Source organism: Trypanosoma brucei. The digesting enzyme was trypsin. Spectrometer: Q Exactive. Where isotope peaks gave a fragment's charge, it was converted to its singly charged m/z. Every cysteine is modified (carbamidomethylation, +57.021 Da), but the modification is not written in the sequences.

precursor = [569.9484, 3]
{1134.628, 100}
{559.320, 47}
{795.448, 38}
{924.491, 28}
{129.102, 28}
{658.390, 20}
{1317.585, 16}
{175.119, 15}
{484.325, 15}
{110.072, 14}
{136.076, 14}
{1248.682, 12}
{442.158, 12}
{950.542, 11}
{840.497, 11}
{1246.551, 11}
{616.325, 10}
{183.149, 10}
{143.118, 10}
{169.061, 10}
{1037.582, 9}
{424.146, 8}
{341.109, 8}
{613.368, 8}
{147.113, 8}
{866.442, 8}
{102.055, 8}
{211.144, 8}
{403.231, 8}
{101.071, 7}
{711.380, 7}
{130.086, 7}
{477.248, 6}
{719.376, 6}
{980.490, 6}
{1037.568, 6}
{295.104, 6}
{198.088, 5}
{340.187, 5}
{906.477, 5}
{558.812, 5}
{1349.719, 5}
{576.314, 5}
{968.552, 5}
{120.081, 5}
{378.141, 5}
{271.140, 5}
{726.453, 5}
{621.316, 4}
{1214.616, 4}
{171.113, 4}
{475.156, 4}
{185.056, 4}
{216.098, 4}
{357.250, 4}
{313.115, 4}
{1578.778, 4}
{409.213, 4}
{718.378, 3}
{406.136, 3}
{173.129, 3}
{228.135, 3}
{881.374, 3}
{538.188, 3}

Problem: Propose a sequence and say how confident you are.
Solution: EGGDTNPLEHVGVVER (0.99)

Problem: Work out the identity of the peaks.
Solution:
y10: 1134.628
y5: 559.320
y7: 795.448
y8: 924.491
y6: 658.390
y1: 175.119
Imm-H: 110.072
b5-H2O: 442.158
y11-NH3++: 616.325
int PL-CO: 183.149
b2-H2O: 169.061
b4-H2O: 341.109
a1: 102.055
int PL: 211.144
y3: 403.231
int PLEH: 477.248
y9: 1037.568
int PLE: 340.187
y8-H2O: 906.477
y10-H2O++: 558.812
y12: 1349.719
int PLEHV: 576.314
a3: 216.098
y15: 1578.778

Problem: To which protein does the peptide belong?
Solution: Sodium stibogluconate resistance protein (Tb07.27E10.660, Q57ZF5), residues 178 to 193.